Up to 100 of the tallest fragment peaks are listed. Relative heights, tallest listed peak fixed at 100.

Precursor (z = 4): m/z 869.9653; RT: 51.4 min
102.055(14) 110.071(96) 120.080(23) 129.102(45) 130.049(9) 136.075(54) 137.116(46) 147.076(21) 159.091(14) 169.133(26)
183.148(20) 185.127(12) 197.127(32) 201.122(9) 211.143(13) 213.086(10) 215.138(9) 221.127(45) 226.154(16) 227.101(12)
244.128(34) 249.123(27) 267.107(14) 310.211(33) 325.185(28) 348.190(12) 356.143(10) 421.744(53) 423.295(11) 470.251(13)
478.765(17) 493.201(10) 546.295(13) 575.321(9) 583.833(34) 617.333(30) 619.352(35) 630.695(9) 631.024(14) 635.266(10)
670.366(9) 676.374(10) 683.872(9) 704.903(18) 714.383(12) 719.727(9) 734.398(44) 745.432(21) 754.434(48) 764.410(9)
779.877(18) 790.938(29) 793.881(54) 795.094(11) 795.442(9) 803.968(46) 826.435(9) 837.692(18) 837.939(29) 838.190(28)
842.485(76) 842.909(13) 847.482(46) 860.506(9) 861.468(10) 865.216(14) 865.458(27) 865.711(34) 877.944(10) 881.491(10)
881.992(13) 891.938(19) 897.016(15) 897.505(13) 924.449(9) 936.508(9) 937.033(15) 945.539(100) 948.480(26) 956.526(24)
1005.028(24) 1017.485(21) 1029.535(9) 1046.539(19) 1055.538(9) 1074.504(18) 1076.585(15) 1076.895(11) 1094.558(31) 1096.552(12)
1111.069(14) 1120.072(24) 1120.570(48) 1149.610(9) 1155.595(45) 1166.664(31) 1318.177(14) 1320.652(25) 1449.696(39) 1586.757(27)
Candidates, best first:
1) TFYNELRVAPEEHPVLLTEAPLNPKANREK as its M+1 isotope, 90%
Backbone bonds with an ion: 18 of 29; Observed mass: 3475.832 Da (M+1 peak); Stretches of unproven order: T1-F2, Y3-R7, V8-A9, P10-E11, P21-L22, N27-K30
Assigned peaks:
- 945.539: y17++
- 110.071: Imm-H
- 842.485: y7
- 793.881: b13++
- 136.075: Imm-Y
- 421.744: y7++
- 1120.570: b19++ M+1
- 847.482: y15++
- 221.127: a2
- 1155.595: b20++
- 129.102: y1-H2O
- 734.398: y13++
- 1449.696: b12
- 619.352: y11++
- 583.833: y10++
- 865.711: precursor-NH3++++ M+1
- 310.211: int(PVL)
- 197.127: int(PV)
- 1166.664: y10
- 1094.558: b9
- 617.333: y5
- 790.938: y14++
- 325.185: int(PLN)
- 1586.757: b13
- 249.123: b2
- 865.458: precursor-NH3++++
- 169.133: int(PV-CO)
- 948.480: b16++
- 1320.652: b11
- 956.526: y8
- 1005.028: b17++
- 1120.072: b19++
- 120.080: Imm-F
- 745.432: y6
- 183.148: int(PL-CO)
- 891.938: b15++
- 1046.539: b18-H2O++
- 478.765: y8++
- 226.154: int(PK)
- 937.033: y17-NH3++
- 897.016: y16++
- 1076.585: y28+++
- 102.055: Imm-E
- 1111.069: b19-H2O++
- 865.216: precursor-H2O++++
- 267.107: int(EH)
- 631.024: y17+++ M+1
- 211.143: int(PL)
- 470.251: y8-NH3++
- 546.295: y4
- 227.101: int(PE)
- 423.295: int(PVLL)
- 356.143: int(PEE)
- 676.374: y18+++
- 493.201: int(PEEH)
- 1055.538: b18++
- 630.695: y17+++
- 683.872: y12++
- 215.138: int(LT)
- 575.321: y10-NH3++
- 924.449: b7

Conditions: The sample derives from Homo sapiens. Sample conditions: material: cell lysate; method: SILAC, Q Exactive; silac pair: MCF-10A vs MCF-7. MS2 fragmentation method: HCD.